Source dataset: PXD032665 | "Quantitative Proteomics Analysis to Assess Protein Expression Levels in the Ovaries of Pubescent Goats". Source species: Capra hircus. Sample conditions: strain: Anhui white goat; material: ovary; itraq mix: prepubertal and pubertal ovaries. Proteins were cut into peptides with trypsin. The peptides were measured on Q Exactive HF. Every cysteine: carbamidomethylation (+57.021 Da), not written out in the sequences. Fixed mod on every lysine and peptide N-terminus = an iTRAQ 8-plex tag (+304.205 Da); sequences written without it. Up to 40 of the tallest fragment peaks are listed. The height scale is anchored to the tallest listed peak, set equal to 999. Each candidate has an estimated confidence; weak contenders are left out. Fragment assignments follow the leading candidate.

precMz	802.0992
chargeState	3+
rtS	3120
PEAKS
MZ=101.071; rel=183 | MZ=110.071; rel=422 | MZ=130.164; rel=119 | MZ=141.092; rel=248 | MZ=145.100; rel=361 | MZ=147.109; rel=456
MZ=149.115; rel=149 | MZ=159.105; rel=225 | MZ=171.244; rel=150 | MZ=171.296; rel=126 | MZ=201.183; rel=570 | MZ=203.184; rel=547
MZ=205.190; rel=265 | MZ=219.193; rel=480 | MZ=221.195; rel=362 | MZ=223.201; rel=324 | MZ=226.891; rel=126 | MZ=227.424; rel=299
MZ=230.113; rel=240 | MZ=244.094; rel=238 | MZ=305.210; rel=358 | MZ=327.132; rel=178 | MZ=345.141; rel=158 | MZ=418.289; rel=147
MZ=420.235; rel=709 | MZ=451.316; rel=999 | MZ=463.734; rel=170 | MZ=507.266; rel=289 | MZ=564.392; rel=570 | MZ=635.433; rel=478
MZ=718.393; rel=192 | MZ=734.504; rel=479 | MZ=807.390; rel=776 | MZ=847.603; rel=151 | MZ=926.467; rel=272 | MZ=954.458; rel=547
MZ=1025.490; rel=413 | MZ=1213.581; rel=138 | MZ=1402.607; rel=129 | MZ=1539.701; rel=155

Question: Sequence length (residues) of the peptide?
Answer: It has 17 residues.

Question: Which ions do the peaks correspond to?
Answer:
- 101.071: Q immonium
- 230.113: internal TQ
- 305.210: tag ion
- 345.141: internal TQD
- 420.235: b1
- 451.316: y1
- 507.266: b2
- 564.392: y2
- 635.433: y3
- 734.504: y4
- 807.390: b5
- 847.603: y5
- 926.467: a6
- 954.458: b6
- 1025.490: b7
- 1213.581: b9
- 1539.701: b12-H2O

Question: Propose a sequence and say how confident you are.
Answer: N(deam)SWGGFASTQDTIVALK, probability 99%